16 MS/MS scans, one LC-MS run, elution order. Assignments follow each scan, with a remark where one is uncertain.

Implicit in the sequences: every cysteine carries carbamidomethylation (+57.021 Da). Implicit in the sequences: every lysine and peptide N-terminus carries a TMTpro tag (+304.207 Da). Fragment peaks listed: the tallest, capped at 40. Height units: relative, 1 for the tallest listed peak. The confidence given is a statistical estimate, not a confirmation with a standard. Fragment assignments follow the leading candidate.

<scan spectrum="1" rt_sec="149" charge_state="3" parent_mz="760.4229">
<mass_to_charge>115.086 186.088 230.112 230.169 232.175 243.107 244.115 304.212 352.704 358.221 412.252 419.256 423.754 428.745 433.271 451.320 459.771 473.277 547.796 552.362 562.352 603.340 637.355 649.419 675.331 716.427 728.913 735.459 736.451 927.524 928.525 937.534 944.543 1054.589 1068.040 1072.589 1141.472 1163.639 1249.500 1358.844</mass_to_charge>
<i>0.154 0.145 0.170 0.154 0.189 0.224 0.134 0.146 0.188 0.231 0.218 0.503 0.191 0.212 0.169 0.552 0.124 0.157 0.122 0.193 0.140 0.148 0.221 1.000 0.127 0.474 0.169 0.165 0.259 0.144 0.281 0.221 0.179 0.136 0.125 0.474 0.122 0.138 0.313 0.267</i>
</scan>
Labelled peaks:
186.088  GQ internal
230.112  QT internal
243.107  GGQ internal
419.256  b1
423.754  y5-H2O²⁺
451.320  y1
552.362  y2
603.340  b3
649.419  y3
716.427  b4
736.451  y4
1054.589  b7-H2O
Hits:
  NPSLRAQ[Deamidated]GGQTQSPTK [about even]
  NPSLRAQGGQTQ[Deamidated]SPTK [less likely]
  NPSLRAQGGQ[Deamidated]TQSPTK [less likely]

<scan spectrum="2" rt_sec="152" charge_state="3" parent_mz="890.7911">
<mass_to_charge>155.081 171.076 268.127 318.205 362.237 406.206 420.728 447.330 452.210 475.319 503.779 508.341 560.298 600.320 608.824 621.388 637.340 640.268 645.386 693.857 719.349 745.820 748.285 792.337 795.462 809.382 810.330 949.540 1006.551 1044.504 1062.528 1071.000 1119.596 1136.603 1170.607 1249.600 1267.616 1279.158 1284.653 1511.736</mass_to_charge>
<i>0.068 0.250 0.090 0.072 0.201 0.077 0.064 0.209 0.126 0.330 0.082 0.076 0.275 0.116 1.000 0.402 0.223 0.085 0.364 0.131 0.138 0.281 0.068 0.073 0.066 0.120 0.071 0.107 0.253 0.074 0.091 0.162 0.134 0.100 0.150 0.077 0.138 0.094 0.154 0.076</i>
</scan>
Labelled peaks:
155.081  GP internal
171.076  P[Oxidation]G internal
268.127  P[Oxidation]GP internal
362.237  b1
447.330  a2
452.210  PP[Oxidation]GPS internal
475.319  b2
503.779  y8²⁺
508.341  y2
560.298  y9²⁺
600.320  y10-NH3²⁺
608.824  y10²⁺
621.388  y3
637.340  y11²⁺
645.386  b4
693.857  y12²⁺
949.540  y7
1006.551  y8
1119.596  y9
1170.607  b10
1267.616  b11-NH3
1284.653  b11
Hits:
  GLP[Oxidation]GPP[Oxidation]GSNGNP[Oxidation]GPP[Oxidation]GPSGSP[Oxidation]GK [more likely than not]

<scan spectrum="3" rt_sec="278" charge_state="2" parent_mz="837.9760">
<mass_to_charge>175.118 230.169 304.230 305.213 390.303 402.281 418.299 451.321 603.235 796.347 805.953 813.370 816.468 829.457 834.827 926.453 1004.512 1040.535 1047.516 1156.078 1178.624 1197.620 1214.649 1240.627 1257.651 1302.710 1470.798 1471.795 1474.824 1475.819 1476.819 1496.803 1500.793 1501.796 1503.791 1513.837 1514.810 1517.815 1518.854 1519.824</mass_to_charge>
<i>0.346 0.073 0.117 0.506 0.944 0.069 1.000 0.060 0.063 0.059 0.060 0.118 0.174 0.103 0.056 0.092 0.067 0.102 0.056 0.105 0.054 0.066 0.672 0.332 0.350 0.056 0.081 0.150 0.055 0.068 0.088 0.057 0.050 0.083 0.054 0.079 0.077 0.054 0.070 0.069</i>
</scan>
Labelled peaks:
175.118  y1
305.213  whole tag
390.303  a1
418.299  b1
829.457  parent-NH3²⁺
1047.516  y9
1240.627  y11-NH3
1257.651  y11
Hits:
  IPLSGSNQEIR[Deamidated]R [less likely]

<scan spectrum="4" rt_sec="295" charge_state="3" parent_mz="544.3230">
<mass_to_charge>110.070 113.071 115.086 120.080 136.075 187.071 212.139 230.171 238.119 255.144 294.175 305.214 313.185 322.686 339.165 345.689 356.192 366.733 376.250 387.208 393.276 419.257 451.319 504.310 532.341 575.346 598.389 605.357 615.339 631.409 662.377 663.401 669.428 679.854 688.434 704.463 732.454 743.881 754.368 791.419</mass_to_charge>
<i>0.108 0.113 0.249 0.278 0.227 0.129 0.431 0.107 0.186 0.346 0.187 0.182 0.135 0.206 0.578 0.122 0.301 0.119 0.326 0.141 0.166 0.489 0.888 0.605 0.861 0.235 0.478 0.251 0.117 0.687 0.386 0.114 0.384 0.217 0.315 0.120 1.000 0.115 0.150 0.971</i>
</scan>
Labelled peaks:
120.080  F immonium
305.214  whole tag
376.250  b1
451.319  y1
504.310  b2
598.389  y2
605.357  b3
662.377  b4
669.428  y3
791.419  b5
Hits:
  AQTGEVAAFK at M+1 [almost certain]

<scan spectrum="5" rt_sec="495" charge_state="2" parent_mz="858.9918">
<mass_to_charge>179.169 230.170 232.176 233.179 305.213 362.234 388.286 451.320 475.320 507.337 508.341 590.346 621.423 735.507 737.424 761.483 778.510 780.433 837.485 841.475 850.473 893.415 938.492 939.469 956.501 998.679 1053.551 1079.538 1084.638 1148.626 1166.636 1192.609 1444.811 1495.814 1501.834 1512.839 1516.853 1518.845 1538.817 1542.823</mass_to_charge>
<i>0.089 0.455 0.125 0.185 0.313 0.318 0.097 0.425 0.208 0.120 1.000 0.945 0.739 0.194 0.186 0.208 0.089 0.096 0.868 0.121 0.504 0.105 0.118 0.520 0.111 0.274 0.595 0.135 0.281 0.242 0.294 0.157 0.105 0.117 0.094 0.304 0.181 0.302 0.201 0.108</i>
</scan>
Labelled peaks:
305.213  whole tag
362.234  b1
451.320  y1
475.320  b2
508.341  y2
590.346  b3
621.423  y3
761.483  y4-NH3
778.510  y4
850.473  parent-NH3²⁺
939.469  b6
1079.538  b7-NH3
1192.609  b8-NH3
Hits:
  GLDFSDR[Deamidated]IGK [highly likely]

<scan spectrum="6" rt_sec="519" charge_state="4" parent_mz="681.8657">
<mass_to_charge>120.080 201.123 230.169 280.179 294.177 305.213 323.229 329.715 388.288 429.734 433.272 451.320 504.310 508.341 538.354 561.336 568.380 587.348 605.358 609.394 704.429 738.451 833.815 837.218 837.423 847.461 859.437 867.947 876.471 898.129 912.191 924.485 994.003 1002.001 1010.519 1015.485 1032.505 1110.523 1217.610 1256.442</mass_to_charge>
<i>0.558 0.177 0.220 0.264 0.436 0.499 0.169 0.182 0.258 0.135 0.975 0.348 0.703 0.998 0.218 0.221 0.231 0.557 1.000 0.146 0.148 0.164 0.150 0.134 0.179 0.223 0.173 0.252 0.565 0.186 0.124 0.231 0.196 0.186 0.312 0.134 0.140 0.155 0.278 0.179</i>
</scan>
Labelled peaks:
305.213  whole tag
433.272  b2
451.320  y1
508.341  y2
587.348  b4
Hits:
  GAPGPDGNNGAQGPPGPQGVQGGK at M+2 [about even]
  GAPGPDGNN[Deamidated]GAQGPPGPQGVQGGK at M+1 [less likely]
The 1 Da shift has two readings: isotope or deamidation.

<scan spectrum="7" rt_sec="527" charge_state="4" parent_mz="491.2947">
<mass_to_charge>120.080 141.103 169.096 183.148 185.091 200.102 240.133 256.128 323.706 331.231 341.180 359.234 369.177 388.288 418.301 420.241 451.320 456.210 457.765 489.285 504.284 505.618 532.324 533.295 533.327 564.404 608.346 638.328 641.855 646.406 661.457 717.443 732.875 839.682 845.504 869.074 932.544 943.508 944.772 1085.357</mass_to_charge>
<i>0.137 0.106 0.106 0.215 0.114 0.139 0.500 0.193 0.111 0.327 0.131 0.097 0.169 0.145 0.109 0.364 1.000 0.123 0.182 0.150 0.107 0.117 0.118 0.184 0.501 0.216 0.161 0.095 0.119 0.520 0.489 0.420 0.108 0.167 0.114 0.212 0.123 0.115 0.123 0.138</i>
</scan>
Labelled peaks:
141.103  PA-CO internal
169.096  PA internal
185.091  SP internal
200.102  AQ internal
240.133  PAA internal
256.128  SPA internal
331.231  y3²⁺
369.177  PAAE internal
420.241  b1
451.320  y1
533.327  b2
564.404  y2
646.406  b3
661.457  y3
717.443  b4
845.504  b5
932.544  b6
Hits:
  DILAQSPAAEPLK at M+1 [almost certain]

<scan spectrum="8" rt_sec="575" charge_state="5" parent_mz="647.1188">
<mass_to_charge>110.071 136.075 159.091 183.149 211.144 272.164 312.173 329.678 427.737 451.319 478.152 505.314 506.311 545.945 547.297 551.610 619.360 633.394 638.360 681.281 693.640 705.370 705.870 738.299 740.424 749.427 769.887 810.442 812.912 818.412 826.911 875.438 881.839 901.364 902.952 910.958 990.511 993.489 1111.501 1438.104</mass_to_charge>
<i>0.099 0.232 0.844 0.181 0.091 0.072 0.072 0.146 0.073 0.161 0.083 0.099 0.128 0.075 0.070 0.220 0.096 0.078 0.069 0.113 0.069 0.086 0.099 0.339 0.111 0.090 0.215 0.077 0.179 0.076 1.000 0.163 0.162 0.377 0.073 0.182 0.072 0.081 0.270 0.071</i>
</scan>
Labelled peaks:
110.071  H immonium
136.075  Y immonium
159.091  W immonium
183.149  LP-CO internal
211.144  LP internal
272.164  b2²⁺
329.678  b3²⁺
427.737  b5-H2O²⁺
478.152  y3-NH3
551.610  b12³⁺
681.281  y5
705.370  b10²⁺
705.870  b10²⁺ 13C
738.299  y6
769.887  b11²⁺
826.911  b12²⁺
875.438  b13²⁺
901.364  y7
910.958  b14²⁺
1111.501  y9
Hits:
  THDLTLASHEENPAWLPLYGSVCCR at M+1 [highly likely]

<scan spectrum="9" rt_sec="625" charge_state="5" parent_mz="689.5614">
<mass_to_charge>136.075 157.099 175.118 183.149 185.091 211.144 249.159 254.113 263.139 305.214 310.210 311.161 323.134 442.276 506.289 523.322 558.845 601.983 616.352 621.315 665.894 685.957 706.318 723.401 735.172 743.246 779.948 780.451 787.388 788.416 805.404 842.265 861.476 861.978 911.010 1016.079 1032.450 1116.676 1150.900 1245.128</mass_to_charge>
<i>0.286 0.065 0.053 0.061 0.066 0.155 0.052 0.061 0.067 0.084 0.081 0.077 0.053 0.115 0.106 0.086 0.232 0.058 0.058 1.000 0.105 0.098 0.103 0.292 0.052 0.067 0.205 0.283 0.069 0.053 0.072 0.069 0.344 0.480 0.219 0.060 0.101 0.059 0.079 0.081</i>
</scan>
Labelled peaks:
136.075  Y immonium
175.118  y1
183.149  PL-CO internal
185.091  PS internal
211.144  PL internal
263.139  VY internal
305.214  whole tag
310.210  PLV internal
442.276  y4
506.289  b3
523.322  y7²⁺
558.845  y8²⁺
616.352  y9²⁺
621.315  b4
665.894  y10²⁺
723.401  y11²⁺
779.948  y12²⁺
780.451  y12²⁺ 13C
787.388  b6-H2O
805.404  b6
861.476  y13²⁺
861.978  y13²⁺ 13C
911.010  y14²⁺
1016.079  y16²⁺
1116.676  y8
Hits:
  GSGDPSSSSSSGNPLVYLDVDANGKPLGR at M+2 [almost certain]

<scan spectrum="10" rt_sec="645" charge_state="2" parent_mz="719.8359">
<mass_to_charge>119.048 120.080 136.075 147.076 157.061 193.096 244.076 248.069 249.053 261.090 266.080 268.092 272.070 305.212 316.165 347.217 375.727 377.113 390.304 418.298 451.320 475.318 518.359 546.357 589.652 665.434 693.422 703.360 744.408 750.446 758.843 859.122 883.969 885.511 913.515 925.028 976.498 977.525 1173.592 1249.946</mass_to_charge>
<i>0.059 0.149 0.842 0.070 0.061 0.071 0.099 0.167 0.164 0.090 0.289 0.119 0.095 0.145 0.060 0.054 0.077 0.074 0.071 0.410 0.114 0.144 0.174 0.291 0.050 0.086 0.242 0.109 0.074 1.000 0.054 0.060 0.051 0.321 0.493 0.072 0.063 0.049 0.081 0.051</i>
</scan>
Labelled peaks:
120.080  F immonium
136.075  Y immonium
248.069  y2-H2O
261.090  ME internal
266.080  y2
305.212  whole tag
377.113  y3-H2O
390.304  a1
418.298  b1
475.318  b2
518.359  a3
546.357  b3
665.434  a4
693.422  b4
750.446  b5
885.511  a6
913.515  b6
1173.592  b8
Hits:
  IGAFGYMECS [almost certain]

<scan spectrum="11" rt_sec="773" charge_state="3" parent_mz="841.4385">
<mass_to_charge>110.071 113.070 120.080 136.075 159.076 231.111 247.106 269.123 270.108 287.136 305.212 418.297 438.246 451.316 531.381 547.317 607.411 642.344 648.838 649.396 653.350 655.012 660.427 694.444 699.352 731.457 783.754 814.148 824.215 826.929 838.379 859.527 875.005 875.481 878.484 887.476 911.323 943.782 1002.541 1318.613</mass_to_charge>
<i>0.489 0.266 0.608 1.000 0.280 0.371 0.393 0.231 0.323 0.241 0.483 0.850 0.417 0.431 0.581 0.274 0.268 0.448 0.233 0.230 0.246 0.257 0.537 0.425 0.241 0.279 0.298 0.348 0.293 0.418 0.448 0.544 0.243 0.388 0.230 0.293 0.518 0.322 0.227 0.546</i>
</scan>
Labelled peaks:
305.212  whole tag
649.396  b4
1318.613  y12
Hits:
  VTSGPSLGSLPPAAMESMESLR at M+1 [about even]

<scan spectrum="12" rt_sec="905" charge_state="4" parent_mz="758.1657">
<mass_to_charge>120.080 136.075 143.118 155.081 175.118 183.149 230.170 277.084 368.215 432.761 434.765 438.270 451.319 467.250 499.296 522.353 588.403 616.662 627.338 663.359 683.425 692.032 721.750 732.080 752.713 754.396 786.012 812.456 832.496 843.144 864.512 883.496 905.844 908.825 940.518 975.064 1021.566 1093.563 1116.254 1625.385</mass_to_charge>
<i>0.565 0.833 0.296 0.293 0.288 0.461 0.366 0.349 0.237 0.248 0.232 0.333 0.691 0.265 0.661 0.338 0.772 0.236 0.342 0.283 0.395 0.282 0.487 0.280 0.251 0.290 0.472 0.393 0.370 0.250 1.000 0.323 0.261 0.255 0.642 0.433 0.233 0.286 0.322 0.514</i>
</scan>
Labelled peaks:
120.080  F immonium
175.118  y1
499.296  y5
588.403  b3
812.456  y8
864.512  b5
883.496  y9
940.518  y10
Hits:
  AIVFEIM[Oxidation]EAGEPTGPILGAEALPGGLR at M+1 [highly likely]

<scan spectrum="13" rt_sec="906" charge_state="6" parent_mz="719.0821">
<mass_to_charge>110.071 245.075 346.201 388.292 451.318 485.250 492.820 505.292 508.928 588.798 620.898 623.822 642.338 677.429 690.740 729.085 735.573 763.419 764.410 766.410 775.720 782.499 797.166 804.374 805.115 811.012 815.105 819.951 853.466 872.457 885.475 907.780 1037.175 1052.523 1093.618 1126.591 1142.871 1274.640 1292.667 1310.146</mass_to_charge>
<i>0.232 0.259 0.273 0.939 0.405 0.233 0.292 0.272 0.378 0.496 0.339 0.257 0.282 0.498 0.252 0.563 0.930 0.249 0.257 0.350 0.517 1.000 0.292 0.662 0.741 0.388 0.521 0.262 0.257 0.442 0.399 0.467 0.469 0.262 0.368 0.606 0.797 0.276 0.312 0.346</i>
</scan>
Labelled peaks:
110.071  H immonium
451.318  y1
620.898  y5²⁺
642.338  b8²⁺
677.429  y6²⁺
690.740  b12³⁺
729.085  b13³⁺
782.499  y8²⁺
811.012  y9²⁺
815.105  b15³⁺
Hits:
  DIEIIHEELQLKDEEMIGPIIDKLEK at M+2 [about even]

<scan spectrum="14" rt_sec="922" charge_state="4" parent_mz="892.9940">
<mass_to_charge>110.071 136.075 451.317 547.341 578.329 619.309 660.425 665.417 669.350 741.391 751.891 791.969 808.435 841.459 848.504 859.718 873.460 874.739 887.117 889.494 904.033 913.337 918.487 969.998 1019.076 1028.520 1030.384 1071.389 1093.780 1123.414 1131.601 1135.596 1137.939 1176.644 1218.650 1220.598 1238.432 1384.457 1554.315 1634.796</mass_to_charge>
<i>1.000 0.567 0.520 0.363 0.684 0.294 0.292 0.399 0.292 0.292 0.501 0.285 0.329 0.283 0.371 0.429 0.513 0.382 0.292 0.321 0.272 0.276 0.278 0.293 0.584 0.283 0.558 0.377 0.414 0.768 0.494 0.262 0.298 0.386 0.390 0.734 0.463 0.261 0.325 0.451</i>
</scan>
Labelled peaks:
110.071  H immonium
451.317  y1
547.341  b2
660.425  b3
665.417  y3
669.350  b9-H2O²⁺
751.891  b10²⁺
791.969  y8²⁺
808.435  b11²⁺
848.504  y9²⁺
889.494  b5
904.033  y10-H2O²⁺
1131.601  b7
1218.650  b8
Hits:
  ELINN[Deamidated]ELSHFLEEIKEQEVVDK [about even]
  ELIN[Deamidated]NELSHFLEEIKEQEVVDK [about even]
Same sequence; the site is what is uncertain.

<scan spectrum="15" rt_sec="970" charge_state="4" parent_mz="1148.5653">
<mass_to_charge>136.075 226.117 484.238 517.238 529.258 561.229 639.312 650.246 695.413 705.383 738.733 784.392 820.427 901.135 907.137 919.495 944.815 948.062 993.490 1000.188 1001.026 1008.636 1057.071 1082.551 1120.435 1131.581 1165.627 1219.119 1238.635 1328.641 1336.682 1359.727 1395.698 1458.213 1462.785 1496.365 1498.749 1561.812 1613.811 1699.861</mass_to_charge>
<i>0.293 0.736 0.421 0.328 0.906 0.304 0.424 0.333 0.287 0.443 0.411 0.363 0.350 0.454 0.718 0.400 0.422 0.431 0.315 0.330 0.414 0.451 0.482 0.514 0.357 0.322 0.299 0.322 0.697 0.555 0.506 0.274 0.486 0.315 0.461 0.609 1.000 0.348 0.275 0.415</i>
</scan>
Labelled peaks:
136.075  Y immonium
517.238  PQYQ internal
529.258  y5
639.312  y6-H2O
705.383  b12³⁺
919.495  b10²⁺
1001.026  b11²⁺
1238.635  b15²⁺
1359.727  b17²⁺
1498.749  b19²⁺
1613.811  b21-H2O²⁺
1699.861  b23-H2O²⁺
Hits:
  KDPEERPTFEYLQSFLEDYFTATEPQYQPGENL at M+1 [about even]

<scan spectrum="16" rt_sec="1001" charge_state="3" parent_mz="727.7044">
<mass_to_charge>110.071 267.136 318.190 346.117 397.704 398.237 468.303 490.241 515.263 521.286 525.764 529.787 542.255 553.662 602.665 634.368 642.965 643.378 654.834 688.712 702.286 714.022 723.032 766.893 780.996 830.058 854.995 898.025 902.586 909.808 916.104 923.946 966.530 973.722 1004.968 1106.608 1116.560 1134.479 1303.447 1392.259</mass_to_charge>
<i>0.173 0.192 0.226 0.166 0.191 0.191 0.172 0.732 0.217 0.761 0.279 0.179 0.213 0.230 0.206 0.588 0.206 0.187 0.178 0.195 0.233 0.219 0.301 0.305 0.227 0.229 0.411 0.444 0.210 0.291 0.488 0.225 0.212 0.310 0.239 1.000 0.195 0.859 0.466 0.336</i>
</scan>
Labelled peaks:
521.286  b2
634.368  b3
Hits:
  TDICQGALGDCWLLAAI [about even]

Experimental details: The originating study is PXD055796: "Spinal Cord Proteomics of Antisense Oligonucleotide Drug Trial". Species: Homo sapiens. Sample details: run type: fraction series; material: spinal cord tissue; extract: high-pH reversed-phase peptide fraction; fraction: 86. Peptides were generated by digestion with trypsin. The spectra come from Orbitrap Astral, and fragmentation was by HCD.